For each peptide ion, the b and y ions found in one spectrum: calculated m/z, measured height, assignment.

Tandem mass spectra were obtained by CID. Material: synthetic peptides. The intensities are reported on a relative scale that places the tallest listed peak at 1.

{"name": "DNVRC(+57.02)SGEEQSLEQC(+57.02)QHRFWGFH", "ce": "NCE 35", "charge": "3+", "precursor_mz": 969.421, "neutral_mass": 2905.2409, "m_z": [303.145, 323.142, 329.146, 360.167, 395.169, 425.211, 485.247, 493.741, 524.212, 546.246, 557.770, 588.241, 631.757, 637.785, 645.277, 688.299, 693.314, 701.815, 732.309, 766.336, 789.331, 822.878, 849.415, 866.394, 896.865, 918.373, 960.894, 986.474, 994.945, 1029.424, 1047.416, 1059.466, 1087.977, 1107.474, 1114.533, 1131.493, 1175.475, 1181.008, 1211.508, 1262.507, 1274.048, 1274.564, 1302.559, 1339.093, 1376.093, 1402.622, 1504.633, 1531.665, 1632.692, 1644.749, 1731.781, 1792.723, 1920.781], "intensity": [0.02, 0.01, 0.01, 0.07, 0.01, 0.01, 0.04, 0.03, 0.02, 0.07, 0.01, 0.01, 0.03, 0.04, 0.02, 0.01, 0.21, 0.05, 0.04, 0.05, 0.04, 0.03, 0.26, 0.04, 0.03, 0.79, 0.03, 0.11, 0.05, 0.10, 0.15, 0.01, 0.04, 0.30, 0.06, 0.05, 0.07, 0.22, 0.04, 0.07, 0.56, 0.56, 0.23, 0.01, 1.00, 0.04, 0.16, 0.04, 0.03, 0.01, 0.01, 0.01, 0.02], "label": ["y2", "b5(2+)", "b3", "y3", "b7(2+)", "y6(2+)", "b4", "y7(2+)", "b9(2+)", "y4", "y8(2+)", "b10(2+)", "b11(2+)", "y9(2+)", "b5", "b12(2+)", "y5", "y10(2+)", "b6", "y11(2+)", "b7", "y12(2+)", "y6", "y13(2+)", "b15(2+)", "b8", "b16(2+)", "y7", "y15(2+)", "b17(2+)", "b9", "y16(2+)", "y17(2+)", "b18(2+)", "y8", "y18(2+)", "b10", "b19(2+)", "y19(2+)", "b11", "b20(2+)", "y9", "b21(2+)", "y21(2+)", "b22(2+)", "y10", "b13", "y11", "b14", "y12", "y13", "b15", "b16"]}

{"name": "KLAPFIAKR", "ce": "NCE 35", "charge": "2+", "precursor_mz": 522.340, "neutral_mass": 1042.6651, "m_z": [175.119, 205.642, 242.186, 244.171, 279.176, 303.214, 313.223, 317.705, 335.718, 366.232, 374.251, 401.750, 410.276, 435.284, 458.292, 487.335, 557.345, 634.404, 670.429, 731.456, 741.466, 802.493, 869.561, 915.577], "intensity": [0.19, 0.01, 0.08, 0.02, 0.02, 0.05, 0.18, 0.01, 0.01, 0.39, 0.08, 0.47, 0.04, 0.02, 0.40, 0.08, 0.04, 0.08, 0.05, 1.00, 0.08, 0.71, 0.18, 0.36], "label": ["y1", "b4(2+)", "b2", "y4(2+)", "b5(2+)", "y2", "b3", "y5(2+)", "b6(2+)", "y6(2+)", "y3", "y7(2+)", "b4", "b8(2+)", "y8(2+)", "y4", "b5", "y5", "b6", "y6", "b7", "y7", "b8", "y8"]}

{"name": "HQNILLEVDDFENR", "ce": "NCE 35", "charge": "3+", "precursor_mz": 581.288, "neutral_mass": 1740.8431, "m_z": [175.119, 247.130, 266.125, 283.140, 289.162, 303.672, 340.654, 360.214, 380.168, 398.167, 418.204, 424.735, 447.701, 474.269, 493.252, 512.223, 531.783, 565.273, 568.765, 589.296, 606.336, 625.307, 662.830, 680.300, 719.420, 727.352, 738.870, 784.373, 795.327, 848.462, 894.395, 947.531, 1023.438, 1062.558, 1136.522, 1177.585, 1249.606], "intensity": [0.02, 0.02, 0.01, 0.02, 0.13, 0.17, 0.02, 0.23, 0.03, 0.04, 0.33, 0.78, 0.41, 0.65, 0.22, 0.21, 0.14, 0.30, 0.25, 0.05, 0.52, 0.05, 0.44, 0.41, 0.49, 0.21, 0.01, 0.08, 1.00, 0.91, 0.25, 0.04, 0.12, 0.01, 0.04, 0.03, 0.01], "label": ["y1", "b4(2+)", "b2", "y4(2+)", "y2", "b5(2+)", "y5(2+)", "b6(2+)", "b3", "y6(2+)", "y3", "b7(2+)", "y7(2+)", "b8(2+)", "b4", "y8(2+)", "b9(2+)", "y4", "y9(2+)", "b10(2+)", "b5", "y10(2+)", "b11(2+)", "y5", "b6", "b12(2+)", "y12(2+)", "b13(2+)", "y6", "b7", "y7", "b8", "y8", "b9", "y9", "b10", "y10"]}

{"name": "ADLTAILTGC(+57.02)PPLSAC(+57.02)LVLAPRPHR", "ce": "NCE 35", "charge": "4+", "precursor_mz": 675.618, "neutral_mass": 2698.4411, "m_z": [221.466, 245.145, 283.169, 300.155, 312.178, 315.863, 331.696, 353.558, 367.214, 401.203, 406.901, 409.231, 423.756, 430.580, 459.591, 472.240, 473.291, 497.286, 529.636, 529.833, 561.987, 565.332, 585.324, 609.848, 615.331, 645.367, 662.385, 668.021, 688.883, 698.408, 705.715, 733.422, 745.425, 767.089, 793.951, 799.456, 800.772, 838.466, 842.450, 842.477, 846.506, 856.477, 922.493, 945.574, 951.003, 1001.527, 1016.508, 1058.658, 1113.561, 1114.611, 1194.643, 1200.654, 1210.614, 1323.698], "intensity": [0.01, 0.01, 0.01, 0.01, 0.01, 0.01, 0.01, 0.01, 0.02, 0.01, 0.01, 0.01, 0.01, 0.01, 0.01, 0.05, 0.02, 0.01, 0.03, 0.03, 0.48, 0.01, 0.29, 0.03, 0.09, 0.05, 0.04, 0.10, 0.15, 0.07, 1.00, 0.04, 0.01, 0.04, 0.09, 0.06, 0.06, 0.05, 0.50, 0.50, 0.02, 0.01, 0.02, 0.01, 0.06, 0.02, 0.06, 0.01, 0.01, 0.01, 0.01, 0.01, 0.01, 0.01], "label": ["y5(3+)", "y6(3+)", "y4(2+)", "b3", "y2", "y8(3+)", "y5(2+)", "y9(3+)", "y6(2+)", "b4", "y10(3+)", "y3", "y7(2+)", "y11(3+)", "y12(3+)", "b5", "y8(2+)", "y13(3+)", "y14(3+)", "y9(2+)", "y15(3+)", "y4", "b6", "y10(2+)", "y16(3+)", "y11(2+)", "y5", "y18(3+)", "y12(2+)", "b7", "y19(3+)", "y6", "y13(2+)", "y21(3+)", "y14(2+)", "b8", "y22(3+)", "y23(3+)", "b24(3+)", "y15(2+)", "y7", "b9", "y16(2+)", "y8", "y17(2+)", "y18(2+)", "b10", "y9", "b11", "y20(2+)", "b23(2+)", "y22(2+)", "b12", "b13"]}

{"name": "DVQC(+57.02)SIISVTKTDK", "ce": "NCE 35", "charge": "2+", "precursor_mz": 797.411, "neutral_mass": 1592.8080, "m_z": [262.140, 343.161, 363.187, 446.261, 491.282, 502.803, 503.192, 546.319, 590.224, 592.330, 616.321, 626.334, 666.845, 690.364, 691.398, 703.308, 724.359, 739.898, 778.430, 816.392, 891.515, 903.424, 1002.492, 1004.599, 1091.631, 1103.540, 1231.635, 1251.661, 1332.683, 1379.720, 1447.710], "intensity": [0.05, 0.09, 0.12, 0.20, 0.11, 0.13, 0.13, 0.06, 0.07, 0.47, 0.12, 0.17, 0.11, 0.44, 0.21, 0.17, 0.07, 0.48, 1.00, 0.11, 0.71, 0.20, 0.07, 0.22, 0.42, 0.06, 0.02, 0.46, 0.11, 0.08, 0.21], "label": ["y2", "b3", "y3", "y8(2+)", "y4", "y9(2+)", "b4", "y10(2+)", "b5", "y5", "b11(2+)", "y11(2+)", "b12(2+)", "y12(2+)", "y6", "b6", "b13(2+)", "y13(2+)", "y7", "b7", "y8", "b8", "b9", "y9", "y10", "b10", "b11", "y11", "b12", "y12", "b13"]}